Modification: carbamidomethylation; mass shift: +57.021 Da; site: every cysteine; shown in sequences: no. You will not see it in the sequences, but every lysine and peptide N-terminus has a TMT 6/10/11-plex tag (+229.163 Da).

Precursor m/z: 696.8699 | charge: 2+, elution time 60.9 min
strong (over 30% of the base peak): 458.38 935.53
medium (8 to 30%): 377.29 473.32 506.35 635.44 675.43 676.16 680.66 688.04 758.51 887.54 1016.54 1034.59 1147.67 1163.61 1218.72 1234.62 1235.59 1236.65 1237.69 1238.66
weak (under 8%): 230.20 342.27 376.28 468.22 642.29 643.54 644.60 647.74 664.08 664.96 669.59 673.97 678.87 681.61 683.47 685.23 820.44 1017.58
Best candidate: FEEGQDVLAR (99%)
Chemical formula: C58[13C]4H98N15[15N]O20; Precursor mass error: +0.3 ppm; Matched intensity: 64%; Backbone bonds with an ion: 8 of 9; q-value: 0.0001; Precursor neutral mass: 1391.725 Da
Ions assigned: 377.29 [b1] | 458.38 [y4] | 506.35 [b2] | 635.44 [b3] | 675.43 [b4-NH3] | 683.47 [y6-H2O] | 688.04 [p-H2O++] | 758.51 [y7] | 820.44 [b5] | 887.54 [y8] | 935.53 [b6] | 1016.54 [y9] | 1034.59 [b7] | 1147.67 [b8] | 1218.72 [b9]

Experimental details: In terms of species, the sample is from Homo sapiens. Recorded for this sample: run type: fraction series; strain: Jurkat; material: cells; health: T-cell acute lymphoblastic leukemia cell line; time: 4 hours; tmt channels: vehicle (DMSO) x3, ALV1 1 µM, ALV2 1 µM; fraction: 10. Protein cleavage by trypsin. MS instrument: Orbitrap Fusion Lumos | fragmentation: CID. Fragment tolerance: 0.5 m/z.